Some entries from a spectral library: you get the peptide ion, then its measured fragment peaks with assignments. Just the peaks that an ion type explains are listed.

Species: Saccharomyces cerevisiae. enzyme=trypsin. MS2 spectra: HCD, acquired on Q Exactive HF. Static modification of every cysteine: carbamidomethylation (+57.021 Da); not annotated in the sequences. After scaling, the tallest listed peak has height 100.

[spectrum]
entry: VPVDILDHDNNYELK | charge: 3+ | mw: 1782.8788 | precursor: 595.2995
peak_mz,relative abundance,label
110.0717,15,Imm-H
129.1025,29,y(1)-H2O
130.0866,23,y(1)-NH3
136.0759,22,Imm-Y
147.1129,44,y(1)
169.1336,100,a(2)
197.1288,44,b(2)
201.1237,14,DI-CO internal
229.1176,13,DI internal
260.1972,43,y(2)
312.1550,36,PVD internal
425.2380,10,PVDI internal
516.7418,21,y(8)++
562.2783,41,y(14)+++
574.2544,11,y(9)++
630.7970,22,y(10)++
687.3379,23,y(11)++
735.8488,10,y(12)-H2O++
736.3494,12,y(12)-H2O++ M+1
744.8524,85,y(12)++
780.3903,18,y(6)
794.3870,55,y(13)++
842.9146,22,y(14)++
895.4193,35,y(7)
1032.4790,24,y(8)
1147.5007,30,y(9)
1260.5800,14,y(10)
Est. probability: 0.99